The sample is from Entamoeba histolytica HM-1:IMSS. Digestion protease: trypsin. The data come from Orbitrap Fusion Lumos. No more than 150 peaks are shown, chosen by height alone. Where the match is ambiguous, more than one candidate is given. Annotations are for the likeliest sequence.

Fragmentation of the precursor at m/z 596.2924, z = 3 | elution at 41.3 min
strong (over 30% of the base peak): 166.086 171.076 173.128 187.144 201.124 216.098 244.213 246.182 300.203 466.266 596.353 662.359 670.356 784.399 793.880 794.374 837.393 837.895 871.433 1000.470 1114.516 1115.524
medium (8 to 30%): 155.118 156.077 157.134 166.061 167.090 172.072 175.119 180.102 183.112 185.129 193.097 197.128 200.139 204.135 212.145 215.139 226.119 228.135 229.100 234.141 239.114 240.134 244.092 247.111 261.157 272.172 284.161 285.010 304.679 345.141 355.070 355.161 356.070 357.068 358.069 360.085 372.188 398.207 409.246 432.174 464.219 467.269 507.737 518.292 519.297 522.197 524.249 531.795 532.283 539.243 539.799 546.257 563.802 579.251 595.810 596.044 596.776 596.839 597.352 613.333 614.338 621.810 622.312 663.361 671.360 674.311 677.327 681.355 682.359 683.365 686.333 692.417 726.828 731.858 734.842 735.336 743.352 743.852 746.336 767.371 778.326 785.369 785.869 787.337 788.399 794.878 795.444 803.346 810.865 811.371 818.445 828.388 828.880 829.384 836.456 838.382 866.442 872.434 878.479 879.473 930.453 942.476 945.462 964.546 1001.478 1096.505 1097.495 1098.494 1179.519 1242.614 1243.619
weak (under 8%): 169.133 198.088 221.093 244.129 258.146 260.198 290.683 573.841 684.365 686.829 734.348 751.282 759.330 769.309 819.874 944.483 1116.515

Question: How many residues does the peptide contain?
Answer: Peptide length = 16 residues.

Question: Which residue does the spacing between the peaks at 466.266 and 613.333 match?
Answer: Delta = 147.067; match: phenylalanine (F) (residue mass 147.068).

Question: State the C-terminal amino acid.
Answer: It is lysine (K).

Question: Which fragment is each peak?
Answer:
246.182 y2 +VK
409.246 y3 +Y
466.266 y4 +G
613.333 y5 +F
670.356 y6 +G
784.399 y7 +N
871.433 y8 +S
1000.470 y9 +E
1114.516 y10 +N
1242.614 y11 +K
621.810 y11++
686.333 y12++ +E
743.352 y13++ +N
793.880 y14++ +T
837.393 y15++ +S
201.124 b2 +LS
767.371 y7-NH3
1096.505 y10-H2O
677.327 y12-H2O++
734.348 y13-H2O++
734.842 y13-NH3++
785.369 y14-NH3++
828.388 y15-H2O++
828.880 y15-NH3++
183.112 b2-H2O
284.161 b3-H2O
398.207 b4-H2O
173.128 a2
172.072 internal-NG
193.097 internal-GY-CO
198.088 internal-TN-H2O
216.098 internal-TN
221.093 internal-GY
240.134 internal-EK-H2O
244.092 internal-NE
258.146 internal-EK
345.141 internal-TNE
372.188 internal-NEK
432.174 internal-STNE
467.269 y4 isotope
614.338 y5 isotope
622.312 y11++ isotope
671.360 y6 isotope
686.829 y12++ isotope
743.852 y13++ isotope
785.869 y14-NH3++ isotope
794.374 y14++ isotope
794.878 y14++ 2nd isotope
829.384 y15-NH3++ isotope
837.895 y15++ isotope
872.434 y8 isotope
1001.478 y9 isotope
1115.524 y10 isotope
1243.619 y11 isotope

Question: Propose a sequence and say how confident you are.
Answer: LSTNEKNESNGFGYVK
Assignment confidence: confident, 99%

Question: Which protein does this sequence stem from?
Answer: Polyadenylate-binding protein, putative (EHI_033250, C4M6Y2), residues 134 to 149.